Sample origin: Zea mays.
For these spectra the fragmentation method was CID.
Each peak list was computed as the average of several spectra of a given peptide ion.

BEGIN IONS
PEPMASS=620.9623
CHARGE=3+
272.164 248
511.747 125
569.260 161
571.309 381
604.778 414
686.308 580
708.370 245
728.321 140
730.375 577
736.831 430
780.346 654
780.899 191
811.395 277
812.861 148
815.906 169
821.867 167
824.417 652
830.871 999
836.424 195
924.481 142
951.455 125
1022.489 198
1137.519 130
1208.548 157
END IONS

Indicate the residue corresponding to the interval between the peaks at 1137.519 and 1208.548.
The interval measures 71.029 and matches alanine (A), residue mass 71.037.

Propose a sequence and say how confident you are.
SITSTYADADQHGLEPR
Confidence in the match: secure

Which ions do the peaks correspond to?
571.309 = y5 | 708.370 = y6 | 836.424 = y7 | 951.455 = y8 | 1022.489 = y9 | 511.747 = y9++ | 1137.519 = y10 | 569.260 = y10++ | 1208.548 = y11 | 604.778 = y11++ | 686.308 = y12++ | 736.831 = y13++ | 780.346 = y14++ | 830.871 = y15++ | 728.321 = y13-NH3++ | 821.867 = y15-H2O++

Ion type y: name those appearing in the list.
y5, y6, y7, y8, y9, y10, y11, y12, y13, y14 and y15.

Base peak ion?
The peak at m/z 830.871 is assigned to y15++, which represents the last 15 residues (TSTYADADQHGLEPR), charge 2+.